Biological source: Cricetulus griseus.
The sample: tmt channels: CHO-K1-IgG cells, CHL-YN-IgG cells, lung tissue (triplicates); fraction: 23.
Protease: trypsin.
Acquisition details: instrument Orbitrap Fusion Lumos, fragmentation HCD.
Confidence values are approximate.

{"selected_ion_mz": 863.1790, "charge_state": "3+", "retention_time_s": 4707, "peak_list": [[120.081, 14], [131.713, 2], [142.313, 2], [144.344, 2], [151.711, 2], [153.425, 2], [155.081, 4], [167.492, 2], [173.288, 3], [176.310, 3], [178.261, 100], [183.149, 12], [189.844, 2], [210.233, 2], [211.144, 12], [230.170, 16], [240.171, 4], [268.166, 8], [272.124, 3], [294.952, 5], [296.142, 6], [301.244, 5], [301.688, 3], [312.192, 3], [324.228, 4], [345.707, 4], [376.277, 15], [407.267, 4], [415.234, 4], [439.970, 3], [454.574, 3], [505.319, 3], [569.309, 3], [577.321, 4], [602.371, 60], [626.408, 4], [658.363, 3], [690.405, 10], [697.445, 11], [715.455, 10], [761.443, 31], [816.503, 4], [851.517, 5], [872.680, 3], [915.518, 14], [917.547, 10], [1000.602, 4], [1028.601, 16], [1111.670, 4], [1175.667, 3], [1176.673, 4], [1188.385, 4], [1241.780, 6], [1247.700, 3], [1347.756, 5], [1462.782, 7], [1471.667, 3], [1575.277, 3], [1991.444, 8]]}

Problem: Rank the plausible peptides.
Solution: (tmt)-VM(ox)TIAPGLFATPLLTTLPEK(tmt)
Probability correct: 99%
Alternatives: none found

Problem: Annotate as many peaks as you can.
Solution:
| m/z | ion |
|---|---|
| 120.081 | Imm-F |
| 155.081 | internal PG |
| 183.149 | internal PL-CO |
| 211.144 | internal PL |
| 230.170 | whole tag |
| 268.166 | internal PGL |
| 301.244 | a1 |
| 301.688 | y3^2 |
| 312.192 | internal TPL |
| 324.228 | internal PLL |
| 376.277 | y1 |
| 415.234 | internal PGLF |
| 505.319 | y2 |
| 577.321 | b3 |
| 602.371 | y3 |
| 626.408 | b4-CH4SO |
| 690.405 | b4 |
| 697.445 | y4-H2O |
| 715.455 | y4 |
| 761.443 | b5 |
| 816.503 | y5 |
| 851.517 | b7-CH4SO |
| 915.518 | b7 |
| 917.547 | y6 |
| 1000.602 | a8 |
| 1028.601 | b8 |
| 1111.670 | b9-CH4SO |
| 1175.667 | b9 |
| 1176.673 | b9 iso1 |
| 1347.756 | b11 |

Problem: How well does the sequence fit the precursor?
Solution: m/z calculated: 863.1777. Resulting error: +1.5 ppm.

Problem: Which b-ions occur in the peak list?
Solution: b3, b4, b5, b7, b8, b9 and b11.

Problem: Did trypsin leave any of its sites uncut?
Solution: No.